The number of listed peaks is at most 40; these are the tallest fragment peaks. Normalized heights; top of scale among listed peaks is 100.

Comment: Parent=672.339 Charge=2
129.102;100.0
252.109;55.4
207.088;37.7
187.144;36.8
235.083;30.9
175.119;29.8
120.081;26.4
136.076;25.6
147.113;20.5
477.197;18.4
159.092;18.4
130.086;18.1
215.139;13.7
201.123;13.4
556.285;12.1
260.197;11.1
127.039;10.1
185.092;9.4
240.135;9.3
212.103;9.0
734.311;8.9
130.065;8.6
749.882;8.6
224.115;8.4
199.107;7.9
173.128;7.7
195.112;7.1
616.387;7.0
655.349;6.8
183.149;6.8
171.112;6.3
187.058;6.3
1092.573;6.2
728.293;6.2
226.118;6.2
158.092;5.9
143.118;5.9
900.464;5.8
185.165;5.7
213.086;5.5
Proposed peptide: HNPTYDWAVLK (prob. 90%)
Elemental formula: C63H90N16O17; Intensity explained: 52%; Bond coverage: 4 of 10; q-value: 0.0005; Precursor neutral mass: 1342.663 Da; Order not shown by the fragments: H1-N2, P3-D6, W7-V9
Fragment ions:
- y1 +K, 147.11
- y2 +L, 260.20
- y5 +WAV, 616.39
- y9, 1092.57
- b2 +HN, 252.11
- b6, 728.29
- y1-H2O, 129.10
- y1-NH3, 130.09
- b2-NH3, 235.08
- a2, 224.12
- internal PTYD, 477.20
- internal PTYDWA, 734.31
- Y immonium, 136.08
- W immonium, 159.09

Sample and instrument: For digestion, trypsin was used. Acquisition details: instrument Q Exactive, fragmentation HCD.